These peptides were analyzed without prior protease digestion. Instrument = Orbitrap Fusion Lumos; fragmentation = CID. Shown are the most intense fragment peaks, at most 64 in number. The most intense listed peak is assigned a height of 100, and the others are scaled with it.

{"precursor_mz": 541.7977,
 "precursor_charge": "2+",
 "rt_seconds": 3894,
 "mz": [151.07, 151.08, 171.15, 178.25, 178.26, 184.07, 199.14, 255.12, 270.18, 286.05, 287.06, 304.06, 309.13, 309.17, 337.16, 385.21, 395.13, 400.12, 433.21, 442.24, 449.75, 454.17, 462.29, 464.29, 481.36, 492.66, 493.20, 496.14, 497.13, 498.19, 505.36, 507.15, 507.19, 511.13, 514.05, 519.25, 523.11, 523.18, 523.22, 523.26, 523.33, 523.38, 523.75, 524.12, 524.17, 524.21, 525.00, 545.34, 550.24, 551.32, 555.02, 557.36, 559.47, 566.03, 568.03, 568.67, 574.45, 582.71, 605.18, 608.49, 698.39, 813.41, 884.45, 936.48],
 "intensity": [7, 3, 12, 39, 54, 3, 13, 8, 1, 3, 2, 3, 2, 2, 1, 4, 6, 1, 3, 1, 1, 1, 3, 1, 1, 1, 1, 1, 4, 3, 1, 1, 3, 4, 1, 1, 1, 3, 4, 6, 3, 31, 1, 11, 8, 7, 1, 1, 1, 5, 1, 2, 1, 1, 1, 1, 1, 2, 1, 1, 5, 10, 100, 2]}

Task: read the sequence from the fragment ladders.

The precursor at m/z 541.7977 with charge 2+ has a neutral mass of 1081.581 Da.

y-ion series, C-terminus onward, starting at 19.018 (water plus a proton):
y? 464.29: +445.27 = a gap, not read here
y? 551.32: +87.03 = S
y? 698.39: +147.07 = F
y? 813.41: +115.02 = D
y? 884.45: +71.04 = A
Interval from the last y ion to the full peptide (MH+): 198.14 = perhaps V + V

b ladder, read from the N-terminal end, beginning with a proton (1.007):
b2 199.14: +198.13 = perhaps V + V
b3 270.18: +71.04 = A
b4 385.21: +115.03 = D
b? 936.48: +551.27 = a gap, not read here
Delta (MH+ - H2O - last b): 128.10 = K

The complement of y 464.29 lies 317.17 from b 936.48: a gap, not read here

Together the steps give [gap 198.13]ADFS[gap 317.17]K, with each open stretch written as its mass.

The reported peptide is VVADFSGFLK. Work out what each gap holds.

198.13: VV, 198.137 by calculation
317.17: GFL, 317.174 by calculation
Whole peptide: calculated 1081.581 Da, measured 1081.581.

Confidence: almost certain
Fragment ions: 171.15 -> a2, 199.14 -> b2, 270.18 -> b3, 385.21 -> b4, 433.21 -> int. VADF, 464.29 -> y4, 551.32 -> y5, 698.39 -> y6, 813.41 -> y7, 884.45 -> y8, 936.48 -> b9